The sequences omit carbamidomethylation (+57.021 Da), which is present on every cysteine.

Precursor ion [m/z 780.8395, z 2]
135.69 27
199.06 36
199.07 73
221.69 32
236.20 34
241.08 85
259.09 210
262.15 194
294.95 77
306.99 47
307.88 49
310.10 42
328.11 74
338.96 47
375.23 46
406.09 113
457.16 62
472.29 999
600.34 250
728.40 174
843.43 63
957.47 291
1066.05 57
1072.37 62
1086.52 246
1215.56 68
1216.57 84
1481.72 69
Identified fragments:
262.15	y2 +SR
375.23	y3 +L
472.29	y4 +P
600.34	y5 +Q
728.40	y6 +Q
843.43	y7 +D
957.47	y8 +N
1086.52	y9 +E
1215.56	y10 +E
199.07	b2-H2O
328.11	b3-H2O
457.16	b4-H2O
1072.37	b9-NH3
241.08	int. EE-H2O
259.09	int. EE
1216.57	y10 iso1
Peptide matches:
- ESEEENDQQPLSR: 0.99
Elemental formula: C61H97N19O29 | Precursor error: -3.5 ppm | Source protein: Gamma-tubulin complex component 5 (TUBGCP5, Q96RT8) | Residues the ladder does not order: E1-E3, S12-R13

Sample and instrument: Sampled organism(s): Homo sapiens. Fragmentation | HCD.